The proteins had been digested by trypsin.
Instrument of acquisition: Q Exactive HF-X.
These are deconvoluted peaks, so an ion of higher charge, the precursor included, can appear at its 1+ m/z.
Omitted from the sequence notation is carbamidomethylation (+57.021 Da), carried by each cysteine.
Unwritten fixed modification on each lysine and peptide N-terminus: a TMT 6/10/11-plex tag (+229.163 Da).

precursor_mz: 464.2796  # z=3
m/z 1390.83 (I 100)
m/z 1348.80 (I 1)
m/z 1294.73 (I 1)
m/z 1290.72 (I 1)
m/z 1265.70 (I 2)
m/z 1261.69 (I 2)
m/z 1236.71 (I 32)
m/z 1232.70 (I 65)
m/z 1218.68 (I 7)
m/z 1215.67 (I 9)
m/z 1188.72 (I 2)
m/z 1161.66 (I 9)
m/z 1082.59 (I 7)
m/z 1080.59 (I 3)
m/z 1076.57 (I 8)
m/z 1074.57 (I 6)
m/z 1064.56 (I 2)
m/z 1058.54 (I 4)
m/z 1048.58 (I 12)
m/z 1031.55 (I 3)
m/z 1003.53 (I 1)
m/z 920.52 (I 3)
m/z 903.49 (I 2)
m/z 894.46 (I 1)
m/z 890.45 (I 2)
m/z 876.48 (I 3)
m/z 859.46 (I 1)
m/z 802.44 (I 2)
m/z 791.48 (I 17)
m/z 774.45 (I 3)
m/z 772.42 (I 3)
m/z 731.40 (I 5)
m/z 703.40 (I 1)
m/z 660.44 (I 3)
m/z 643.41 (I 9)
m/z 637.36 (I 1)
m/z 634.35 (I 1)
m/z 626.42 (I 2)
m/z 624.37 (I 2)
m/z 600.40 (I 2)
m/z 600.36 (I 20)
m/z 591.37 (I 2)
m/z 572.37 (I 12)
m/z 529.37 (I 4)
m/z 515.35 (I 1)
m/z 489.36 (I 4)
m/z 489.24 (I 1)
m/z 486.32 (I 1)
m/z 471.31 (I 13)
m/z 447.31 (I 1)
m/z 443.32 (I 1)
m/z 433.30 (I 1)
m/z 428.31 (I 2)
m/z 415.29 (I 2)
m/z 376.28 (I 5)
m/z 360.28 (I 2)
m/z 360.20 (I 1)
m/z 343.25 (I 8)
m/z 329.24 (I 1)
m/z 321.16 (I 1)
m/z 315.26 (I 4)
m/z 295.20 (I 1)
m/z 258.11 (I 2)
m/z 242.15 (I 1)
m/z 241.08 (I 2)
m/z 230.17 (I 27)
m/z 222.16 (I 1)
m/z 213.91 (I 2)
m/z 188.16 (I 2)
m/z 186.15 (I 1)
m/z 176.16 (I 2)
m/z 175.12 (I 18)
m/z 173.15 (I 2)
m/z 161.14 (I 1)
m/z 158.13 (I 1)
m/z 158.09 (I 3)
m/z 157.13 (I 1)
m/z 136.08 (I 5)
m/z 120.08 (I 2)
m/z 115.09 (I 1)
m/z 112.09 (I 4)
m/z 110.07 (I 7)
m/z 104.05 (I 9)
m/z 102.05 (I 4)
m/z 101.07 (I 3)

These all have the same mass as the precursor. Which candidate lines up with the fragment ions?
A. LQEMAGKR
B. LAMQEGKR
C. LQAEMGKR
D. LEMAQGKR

LQEMAGKR, option A. Matches among the b and y ions: 12 for A, 6 for B, 8 for C and 6 for D.

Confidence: almost certain
Labelled peaks:
101.07  Q immonium
102.05  E immonium
104.05  M immonium
112.09  R-NH3 immonium
158.09  y1-NH3
175.12  y1
230.17  whole tag
295.20  y3(2+)
315.26  a1
343.25  b1
443.32  a2
471.31  b2
486.32  AGK internal
515.35  y2-NH3
600.36  b3
643.41  y4-NH3
660.44  y4
703.40  a4
731.40  b4
774.45  y5-NH3
791.48  y5
802.44  b5
859.46  b6
903.49  y6-NH3
920.52  y6
1031.55  y7-NH3
1048.58  y7
1390.83  precursor